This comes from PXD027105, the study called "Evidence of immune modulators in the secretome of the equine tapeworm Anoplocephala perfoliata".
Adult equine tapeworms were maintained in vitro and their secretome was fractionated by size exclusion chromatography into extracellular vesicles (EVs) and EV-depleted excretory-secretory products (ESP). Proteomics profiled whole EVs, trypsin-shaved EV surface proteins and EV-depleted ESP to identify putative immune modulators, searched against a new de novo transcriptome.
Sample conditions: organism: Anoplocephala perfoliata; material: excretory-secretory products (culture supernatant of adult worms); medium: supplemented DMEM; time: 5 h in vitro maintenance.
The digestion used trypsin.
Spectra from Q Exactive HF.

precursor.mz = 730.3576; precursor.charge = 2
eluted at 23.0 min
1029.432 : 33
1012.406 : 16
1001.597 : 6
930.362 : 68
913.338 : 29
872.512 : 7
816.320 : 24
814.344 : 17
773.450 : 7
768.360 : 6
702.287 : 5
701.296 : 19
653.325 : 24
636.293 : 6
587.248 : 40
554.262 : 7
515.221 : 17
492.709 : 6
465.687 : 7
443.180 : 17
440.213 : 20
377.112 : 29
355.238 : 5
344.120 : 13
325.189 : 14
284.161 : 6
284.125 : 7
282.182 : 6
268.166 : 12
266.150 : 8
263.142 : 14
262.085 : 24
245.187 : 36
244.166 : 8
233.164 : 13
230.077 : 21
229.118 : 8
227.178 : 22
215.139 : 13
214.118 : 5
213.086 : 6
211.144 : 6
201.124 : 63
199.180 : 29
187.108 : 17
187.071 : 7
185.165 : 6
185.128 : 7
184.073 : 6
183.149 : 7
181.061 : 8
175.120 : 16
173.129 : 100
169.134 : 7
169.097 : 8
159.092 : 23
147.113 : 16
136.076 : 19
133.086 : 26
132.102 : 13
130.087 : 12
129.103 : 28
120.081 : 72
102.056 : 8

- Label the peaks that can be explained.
  132.102 -> y1, 227.178 -> y2-H2O, 245.187 -> y2, 262.085 -> b2, 325.189 -> internal PLN, 344.120 -> internal NDN, 377.112 -> b3, 440.213 -> internal DPLN, 587.248 -> b5, 653.325 -> internal PLNDNV, 701.296 -> b6, 816.320 -> b7, 913.338 -> b8-NH3, 930.362 -> b8, 1012.406 -> b9-NH3, 1029.432 -> b9

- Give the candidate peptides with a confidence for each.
  NM[+15.9949]DPLNDNVVSLL
Probability: 0.99
Runners-up: none close

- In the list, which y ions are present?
  y1 and y2.

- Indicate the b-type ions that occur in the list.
  b2, b3, b5, b6, b7, b8 and b9.

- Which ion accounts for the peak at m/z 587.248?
  The ion b5 gives the peak at m/z 587.248; it corresponds to the first 5 residues (NMDPL), charge 1+.